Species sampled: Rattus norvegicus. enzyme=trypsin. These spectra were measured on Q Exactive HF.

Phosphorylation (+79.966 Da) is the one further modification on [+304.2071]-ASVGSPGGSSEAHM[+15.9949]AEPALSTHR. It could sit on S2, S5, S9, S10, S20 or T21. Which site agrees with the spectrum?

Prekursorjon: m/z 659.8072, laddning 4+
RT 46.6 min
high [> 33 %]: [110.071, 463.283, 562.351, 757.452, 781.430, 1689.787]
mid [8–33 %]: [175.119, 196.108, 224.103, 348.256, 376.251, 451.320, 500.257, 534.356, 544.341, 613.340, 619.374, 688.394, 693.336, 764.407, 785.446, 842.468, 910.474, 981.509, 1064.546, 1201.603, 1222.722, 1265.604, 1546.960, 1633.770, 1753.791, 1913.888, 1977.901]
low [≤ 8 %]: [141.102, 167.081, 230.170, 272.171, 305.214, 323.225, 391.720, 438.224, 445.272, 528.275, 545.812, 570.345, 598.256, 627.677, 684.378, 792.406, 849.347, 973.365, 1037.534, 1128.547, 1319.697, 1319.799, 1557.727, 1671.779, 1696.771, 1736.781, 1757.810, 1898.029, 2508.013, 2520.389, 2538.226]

It sits on S5: [+304.2071]-ASVGS[+79.9663]PGGSSEAHM[+15.9949]AEPALSTHR. Looking at b2 at 463.283, b3 at 562.351 and b4 at 619.374, the match is with S5, not with S2. With the modification on S5 there is a fit to y16 at 1696.771 and y17 at 1753.791; with it on S9 there is not. Checked against y16 at 1696.771 and y17 at 1753.791: S5 fits, no fit for S10.

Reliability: very high, 99%
Interpreted peaks:
781.430	y7
463.283	b2
110.071	imm H
562.351	b3
1689.787	y17-CH4SO
981.509	y9
1753.791	y17
688.394	b5-H3PO4
175.119	y1
1064.546	y10-CH4SO
910.474	y8
500.257	y4
613.340	y5
842.468	b7-H3PO4
376.251	b1
348.256	a1
544.341	b3-H2O
534.356	a3
785.446	b6-H3PO4
1201.603	y11-CH4SO
619.374	b4
764.407	y7-NH3
1265.604	y11
305.214	whole tag
1128.547	y10
1557.727	b14-H3PO4
684.378	y6
445.272	b2-H2O
1696.771	y16
1757.810	b16-H3PO4